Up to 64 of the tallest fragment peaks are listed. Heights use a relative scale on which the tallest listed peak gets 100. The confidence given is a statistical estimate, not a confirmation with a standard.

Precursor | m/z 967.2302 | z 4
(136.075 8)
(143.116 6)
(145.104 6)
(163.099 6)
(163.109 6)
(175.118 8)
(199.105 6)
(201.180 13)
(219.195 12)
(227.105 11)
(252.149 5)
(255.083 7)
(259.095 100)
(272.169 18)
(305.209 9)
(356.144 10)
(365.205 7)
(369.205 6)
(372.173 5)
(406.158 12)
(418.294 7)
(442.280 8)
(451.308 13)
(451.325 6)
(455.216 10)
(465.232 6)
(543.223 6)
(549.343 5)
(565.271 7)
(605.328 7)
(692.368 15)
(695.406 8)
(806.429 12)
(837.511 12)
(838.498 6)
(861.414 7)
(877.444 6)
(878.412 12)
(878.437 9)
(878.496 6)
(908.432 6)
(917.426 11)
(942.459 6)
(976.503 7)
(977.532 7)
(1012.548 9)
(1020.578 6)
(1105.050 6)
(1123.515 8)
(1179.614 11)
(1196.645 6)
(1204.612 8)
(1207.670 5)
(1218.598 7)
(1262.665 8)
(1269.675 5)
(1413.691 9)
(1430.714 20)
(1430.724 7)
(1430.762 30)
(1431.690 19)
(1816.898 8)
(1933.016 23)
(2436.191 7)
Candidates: {"[iTRAQ8plex]-TDSRP[Oxidation]SIANLAGENSFIDNLPEEVVANSYGLPR": "35%", "something else": "65%"}
Measured neutral mass: 3864.892 Da
Fragment annotation:
imm Y: 136.075
y1: 175.118
y2: 272.169
tag ion: 305.209
internal PEE: 356.144
y4: 442.280
y5: 605.328
y6: 692.368
y7: 806.429
y8: 877.444
y16-NH3 2+: 878.437
y9: 976.503
b18 2+: 1105.050
y11: 1204.612
b20 2+: 1218.598
b9: 1262.665
y13-NH3: 1413.691
y13: 1430.724
b15-NH3: 1816.898
b20: 2436.191

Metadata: Biological source: Arachis hypogaea. Sample details: run type: fraction series; material: shell; extract: high-pH reversed-phase peptide fraction; itraq channels: mixed treatment conditions. Protein digestion was performed with trypsin. Mass spectrometer used: TripleTOF 5600.